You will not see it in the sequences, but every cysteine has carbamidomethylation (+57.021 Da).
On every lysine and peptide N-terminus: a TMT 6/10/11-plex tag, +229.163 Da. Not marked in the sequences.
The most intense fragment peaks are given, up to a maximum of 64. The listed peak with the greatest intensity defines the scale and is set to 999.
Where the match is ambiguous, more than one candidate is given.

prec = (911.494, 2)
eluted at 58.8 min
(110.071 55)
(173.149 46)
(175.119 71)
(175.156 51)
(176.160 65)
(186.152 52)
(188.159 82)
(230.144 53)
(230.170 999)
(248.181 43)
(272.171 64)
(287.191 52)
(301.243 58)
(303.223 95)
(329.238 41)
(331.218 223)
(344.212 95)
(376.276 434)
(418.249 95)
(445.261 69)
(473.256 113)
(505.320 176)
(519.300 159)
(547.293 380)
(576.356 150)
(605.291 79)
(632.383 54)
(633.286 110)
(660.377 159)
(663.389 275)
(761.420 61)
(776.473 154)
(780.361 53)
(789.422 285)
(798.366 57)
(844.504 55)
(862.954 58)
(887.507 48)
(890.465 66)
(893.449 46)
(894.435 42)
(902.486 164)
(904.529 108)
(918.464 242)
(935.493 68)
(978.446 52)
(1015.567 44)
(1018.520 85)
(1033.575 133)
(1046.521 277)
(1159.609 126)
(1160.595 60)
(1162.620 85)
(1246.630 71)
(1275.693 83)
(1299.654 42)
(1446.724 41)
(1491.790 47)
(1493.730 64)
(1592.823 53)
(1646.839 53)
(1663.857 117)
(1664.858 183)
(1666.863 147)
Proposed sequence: TSELEEQLSAEK
Est. probability: 99%
Elemental formula: C72[13C]8H134N16[15N]2O29
Share of listed intensity explained: 69%
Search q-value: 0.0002
Protein: Cortactin-binding protein 2 (Cttnbp2, B9EJA2)
Residues: 205-216
Protein's organism: Mus musculus
Observed mass: 1820.973 Da
Residues whose order the peaks leave open: none
Fragment assignments: 230.170 (tag ion), 376.276 (y(1)), 547.293 (b(3)), 789.422 (b(5)), 1046.521 (b(7)), 663.389 (y(4)), 918.464 (b(6)), 331.218 (b(1)), 505.320 (y(2)), 902.486 (precursor-H2O²⁺), 519.300 (a(3)), 660.377 (b(4)), 776.473 (y(5)), 576.356 (y(3)), 1033.575 (y(7)), 1159.609 (b(8)), 904.529 (y(6)), 418.249 (b(2)), 303.223 (a(1)), 1018.520 (a(7)), 1162.620 (y(8)), 1275.693 (y(9)), 1246.630 (b(9)), 890.465 (a(6)), 761.420 (a(5)), 632.383 (a(4)), 887.507 (y(6)-NH3), 1015.567 (y(7)-H2O), 1299.654 (b(10)-H2O), 1446.724 (b(11))

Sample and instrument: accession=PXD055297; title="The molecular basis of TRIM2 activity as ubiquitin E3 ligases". The study's record names Homo sapiens and Mus musculus. Conditions of this sample: method: TMT isobaric labelling, high pH reversed-phase fractionation, nanoLC-MS/MS DDA; fraction: fraction 7. The enzyme used for digestion was trypsin. Fragmentation: HCD.